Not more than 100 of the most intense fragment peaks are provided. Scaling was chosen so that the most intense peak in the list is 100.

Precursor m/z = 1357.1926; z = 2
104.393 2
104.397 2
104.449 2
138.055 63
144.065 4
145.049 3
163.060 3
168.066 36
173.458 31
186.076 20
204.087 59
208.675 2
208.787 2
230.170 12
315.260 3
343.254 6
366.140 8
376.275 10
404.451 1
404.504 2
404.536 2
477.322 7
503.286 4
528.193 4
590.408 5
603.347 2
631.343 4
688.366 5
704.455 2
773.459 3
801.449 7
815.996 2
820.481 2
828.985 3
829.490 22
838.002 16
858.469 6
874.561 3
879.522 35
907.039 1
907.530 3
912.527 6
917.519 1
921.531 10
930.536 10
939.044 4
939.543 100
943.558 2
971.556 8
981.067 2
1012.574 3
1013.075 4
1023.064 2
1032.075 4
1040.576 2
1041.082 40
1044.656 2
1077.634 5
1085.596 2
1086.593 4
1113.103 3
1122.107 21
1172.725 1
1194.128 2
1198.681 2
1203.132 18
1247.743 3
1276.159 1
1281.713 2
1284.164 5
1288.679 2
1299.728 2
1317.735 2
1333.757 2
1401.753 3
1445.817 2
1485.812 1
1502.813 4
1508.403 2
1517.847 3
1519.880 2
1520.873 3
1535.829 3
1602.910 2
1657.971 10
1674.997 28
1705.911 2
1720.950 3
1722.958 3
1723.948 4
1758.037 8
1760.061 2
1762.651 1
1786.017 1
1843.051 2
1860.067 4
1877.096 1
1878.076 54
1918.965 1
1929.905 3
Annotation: y1 +K(tmt) (376.275), y2 +T (477.322), y3 +L (590.408), y4 +N (704.455), y6 +GL (874.561), y8 +GL (1044.656), y9 +Q (1172.725), b1 +(tmt)-L (343.254), b2 +C(cam) (503.286), b3 +Q (631.343), b4 +G (688.366), b5 +L (801.449), b6 +G (858.469), b7 +L (971.556), b8 +N (1085.596), b9 +L (1198.681), b10 +T (1299.728), b10-H2O (1281.713), a1 (315.260), a3 (603.347), a5 (773.459), a7 (943.558), HexNAc fragment oxonium (138.055), HexNAc fragment oxonium (144.065), HexNAc-2H2O oxonium (168.066), HexNAc-H2O oxonium (186.076), HexNAc oxonium (204.087), HexHexNAc oxonium (366.140), Hex2HexNAc oxonium (528.193), Y0 2+ (838.002), Y1 2+ (939.543), Y1+Fuc 2+ (1012.574), Y2 2+ (1041.082), Y3 2+ (1122.107), Y4 2+ (1203.132), Y5 2+ (1284.164), Y0 (1674.997), Y1 (1878.076), whole tag (230.170), Y1+Fuc 2+ 13C (1013.075)
Top hit: (tmt)-LC(cam)QGLGLNLTK(tmt) with an N-glycan of about 1038 Da, composition not settled
Certainty: 90%

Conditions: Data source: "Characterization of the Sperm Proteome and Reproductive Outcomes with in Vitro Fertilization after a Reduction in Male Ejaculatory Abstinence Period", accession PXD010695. Taxon: Homo sapiens. Sample conditions: material: sperm from semen; clinical group: normal. The protein sample was treated with trypsin for digestion. The spectra come from Orbitrap Fusion, and fragmentation was by HCD.